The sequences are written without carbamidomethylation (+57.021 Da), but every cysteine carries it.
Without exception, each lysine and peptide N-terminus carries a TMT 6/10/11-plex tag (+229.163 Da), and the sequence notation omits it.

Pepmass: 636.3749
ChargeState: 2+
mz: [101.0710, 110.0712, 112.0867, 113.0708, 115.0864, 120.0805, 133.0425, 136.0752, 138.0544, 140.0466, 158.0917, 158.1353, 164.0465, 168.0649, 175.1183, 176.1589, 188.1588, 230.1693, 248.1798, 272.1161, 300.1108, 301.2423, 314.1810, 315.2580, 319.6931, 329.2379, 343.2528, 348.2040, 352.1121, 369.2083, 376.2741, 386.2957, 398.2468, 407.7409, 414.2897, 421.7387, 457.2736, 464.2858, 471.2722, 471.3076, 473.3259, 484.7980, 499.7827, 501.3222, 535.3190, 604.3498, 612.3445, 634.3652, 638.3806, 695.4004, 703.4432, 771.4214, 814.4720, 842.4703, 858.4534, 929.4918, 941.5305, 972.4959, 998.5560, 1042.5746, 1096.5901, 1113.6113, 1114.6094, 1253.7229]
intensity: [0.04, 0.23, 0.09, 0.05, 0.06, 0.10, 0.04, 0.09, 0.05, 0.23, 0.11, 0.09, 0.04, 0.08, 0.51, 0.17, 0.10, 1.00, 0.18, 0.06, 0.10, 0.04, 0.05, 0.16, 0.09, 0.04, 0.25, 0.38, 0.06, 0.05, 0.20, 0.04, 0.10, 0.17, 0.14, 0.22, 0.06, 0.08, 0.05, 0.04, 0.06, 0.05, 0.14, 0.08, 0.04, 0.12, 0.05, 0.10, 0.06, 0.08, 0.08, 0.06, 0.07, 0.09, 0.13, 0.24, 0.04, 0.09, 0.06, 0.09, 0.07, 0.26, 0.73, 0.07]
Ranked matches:
1. LASHGFVGVR - 0.99
Mods: only the fixed ones | Precursor mass error: +0.3 ppm | Backbone bonds with an ion: 9 of 9 | Protein match: Xaa-Pro dipeptidyl-peptidase C-terminal domain-containing protein (NEMVEDRAFT_v1g136834, A7SXL0) | Protein positions: 65-74 | Taxon: Nematostella vectensis | Neutral mass: 1270.735 Da | Stretches of unproven order: none
Ions assigned:
175.12	y1
634.37	y6
771.42	y7
858.45	y8
929.49	y9
343.25	b1
414.29	b2
501.32	b3
638.38	b4
695.40	b5
348.20	b5++
842.47	b6
421.74	b6++
941.53	b7
471.27	b7++
998.56	b8
499.78	b8++
158.09	y1-NH3
314.18	y3-NH3
315.26	a1
386.30	a2
473.33	a3
814.47	a6
110.07	immonium H
112.09	immonium R-NH3
120.08	immonium F
230.17	tag ion

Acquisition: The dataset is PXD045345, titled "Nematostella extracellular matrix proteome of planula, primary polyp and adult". Material from Nematostella vectensis was analysed. Recorded for this sample: material: decellularized mesoglea (extracellular matrix). The digest was prepared with trypsin. For these measurements the instrument was Q Exactive.